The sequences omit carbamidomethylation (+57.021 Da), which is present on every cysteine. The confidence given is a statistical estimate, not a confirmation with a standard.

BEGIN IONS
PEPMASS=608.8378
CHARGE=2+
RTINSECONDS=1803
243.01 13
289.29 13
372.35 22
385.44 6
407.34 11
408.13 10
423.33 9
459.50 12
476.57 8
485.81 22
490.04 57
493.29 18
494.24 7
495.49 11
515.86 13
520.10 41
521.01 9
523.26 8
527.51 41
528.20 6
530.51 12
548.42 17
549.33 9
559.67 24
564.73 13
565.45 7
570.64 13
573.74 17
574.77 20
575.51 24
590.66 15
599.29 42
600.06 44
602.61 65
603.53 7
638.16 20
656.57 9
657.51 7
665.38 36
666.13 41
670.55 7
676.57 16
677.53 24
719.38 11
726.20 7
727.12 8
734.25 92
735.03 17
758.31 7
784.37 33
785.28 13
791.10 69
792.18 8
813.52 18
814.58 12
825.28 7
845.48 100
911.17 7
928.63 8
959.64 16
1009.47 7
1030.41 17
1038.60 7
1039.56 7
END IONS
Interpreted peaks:
289.29 y3
459.50 y5
530.51 y6
677.53 y7
845.48 y9
423.33 y9++
959.64 y10
1030.41 y11
515.86 y11++
559.67 y12++
372.35 b4
758.31 b8
928.63 b10
385.44 y4-NH3
523.26 b6-NH3
670.55 b7-NH3
600.06 precursor-H2O++
ID: VSANPAFAGIAAK
Confidence: 0.99
Competing matches: nothing close
Formula: C55H89N15O16
Intensity explained: 26%
Cleavages seen: 8 of 12
Residues the ladder does not order: P5-A6, G9-I10, A11-K13

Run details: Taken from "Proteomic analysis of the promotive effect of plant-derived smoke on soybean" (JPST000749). Protein cleavage by trypsin. Measurements were performed with LTQ Orbitrap as the instrument. Low-resolution MS/MS; allow 0.5 m/z on fragment masses.